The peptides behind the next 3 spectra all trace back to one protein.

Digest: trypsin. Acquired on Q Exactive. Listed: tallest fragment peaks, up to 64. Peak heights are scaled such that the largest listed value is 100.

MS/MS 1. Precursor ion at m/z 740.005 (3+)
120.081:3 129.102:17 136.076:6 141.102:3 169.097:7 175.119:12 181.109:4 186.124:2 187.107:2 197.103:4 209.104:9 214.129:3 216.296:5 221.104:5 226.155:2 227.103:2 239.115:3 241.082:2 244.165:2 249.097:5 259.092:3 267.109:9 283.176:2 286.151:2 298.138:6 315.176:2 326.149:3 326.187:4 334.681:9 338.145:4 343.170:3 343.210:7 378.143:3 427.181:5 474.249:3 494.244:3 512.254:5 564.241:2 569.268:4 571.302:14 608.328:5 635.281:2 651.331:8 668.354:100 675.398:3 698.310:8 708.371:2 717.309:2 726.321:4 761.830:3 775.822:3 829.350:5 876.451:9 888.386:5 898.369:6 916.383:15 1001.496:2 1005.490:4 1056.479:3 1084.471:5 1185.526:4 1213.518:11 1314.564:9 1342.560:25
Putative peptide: GREPEEMSPAEEHAPPMPAR
Posterior probability: 0.99
Fragment assignments:
  175.119 y1
  343.210 y3
  474.249 y4
  571.302 y5
  286.151 y5²⁺
  668.354 y6
  334.681 y6²⁺
  876.451 y8
  1005.490 y9
  214.129 b2
  343.170 b3
  569.268 b5
  698.310 b6
  829.350 b7
  916.383 b8
  1084.471 b10
  1213.518 b11
  1342.560 b12
  651.331 y6-NH3
  494.244 y9-H2O²⁺
  197.103 b2-NH3
  326.149 b3-NH3
  898.369 b8-H2O
  315.176 a3
  888.386 a8
  1056.479 a10
  1185.526 a11
  1314.564 a12
  141.102 internal-PA-CO
  169.097 internal-PA
  181.109 internal-HA-CO
  209.104 internal-HA
  227.103 internal-EP
  239.115 internal-EH-CO
  241.082 internal-EE-H2O
  249.097 internal-EH-H2O
  259.092 internal-EE
  267.109 internal-EH
  298.138 internal-PAE
  338.145 internal-EHA
  427.181 internal-PAEE
  564.241 internal-PAEEH
  635.281 internal-PAEEHA

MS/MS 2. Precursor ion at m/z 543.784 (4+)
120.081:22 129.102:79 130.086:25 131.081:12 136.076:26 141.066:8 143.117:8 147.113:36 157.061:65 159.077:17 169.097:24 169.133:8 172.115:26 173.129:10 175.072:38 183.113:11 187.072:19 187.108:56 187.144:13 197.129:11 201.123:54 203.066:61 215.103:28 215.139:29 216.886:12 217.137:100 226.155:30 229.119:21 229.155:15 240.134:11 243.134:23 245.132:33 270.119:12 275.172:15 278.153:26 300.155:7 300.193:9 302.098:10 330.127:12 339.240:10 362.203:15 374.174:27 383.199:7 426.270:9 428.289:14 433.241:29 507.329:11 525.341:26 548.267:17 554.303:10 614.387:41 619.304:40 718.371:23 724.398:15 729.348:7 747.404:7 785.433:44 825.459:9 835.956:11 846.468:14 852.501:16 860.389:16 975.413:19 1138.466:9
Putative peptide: SDADLTPERIVEKVADASGAK
Posterior probability: 0.99
Fragment assignments:
  147.113 y1
  275.172 y3
  362.203 y4
  433.241 y5
  548.267 y6
  619.304 y7
  718.371 y8
  846.468 y9
  785.433 y15²⁺
  835.956 y16²⁺
  203.066 b2
  129.102 y1-H2O
  130.086 y1-NH3
  201.123 y2-NH3
  175.072 a2
  300.155 internal-ADL
  302.098 internal-DAD
  724.398 internal-PERIVE

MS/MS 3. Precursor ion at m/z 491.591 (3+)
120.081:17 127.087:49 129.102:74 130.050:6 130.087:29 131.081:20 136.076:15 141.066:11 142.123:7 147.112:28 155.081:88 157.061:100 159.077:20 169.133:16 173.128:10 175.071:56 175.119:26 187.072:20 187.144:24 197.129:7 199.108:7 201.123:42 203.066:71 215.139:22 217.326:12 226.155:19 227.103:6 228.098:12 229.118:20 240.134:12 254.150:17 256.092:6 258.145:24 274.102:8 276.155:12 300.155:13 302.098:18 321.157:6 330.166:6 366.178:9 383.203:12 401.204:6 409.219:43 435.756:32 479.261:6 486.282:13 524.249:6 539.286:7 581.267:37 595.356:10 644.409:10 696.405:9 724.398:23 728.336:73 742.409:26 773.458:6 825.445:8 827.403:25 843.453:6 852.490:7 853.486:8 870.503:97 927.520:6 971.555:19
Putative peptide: SDADLTPERIVEK
Posterior probability: 0.99
Fragment assignments:
  147.112 y1
  276.155 y2
  644.409 y5
  773.458 y6
  870.503 y7
  435.756 y7²⁺
  971.555 y8
  486.282 y8²⁺
  203.066 b2
  274.102 b3
  129.102 y1-H2O
  130.087 y1-NH3
  258.145 y2-H2O
  852.490 y7-H2O
  853.486 y7-NH3
  256.092 b3-H2O
  175.071 a2
  300.155 internal-ADL
  302.098 internal-DAD
  330.166 internal-DLT
  383.203 internal-PER
  401.204 internal-ADLT
  595.356 internal-PERIV
  724.398 internal-PERIVE

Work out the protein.
Actin binding protein (AA0117_g3020, A0A177D5F6, Alternaria alternata).

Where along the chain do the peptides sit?
SDADLTPERIVEK (141-153), SDADLTPERIVEKVADASGAK (141-161), GREPEEMSPAEEHAPPMPAR (600-619).

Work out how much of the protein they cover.
The peptides include 41 of the 832 residues of the protein (5%).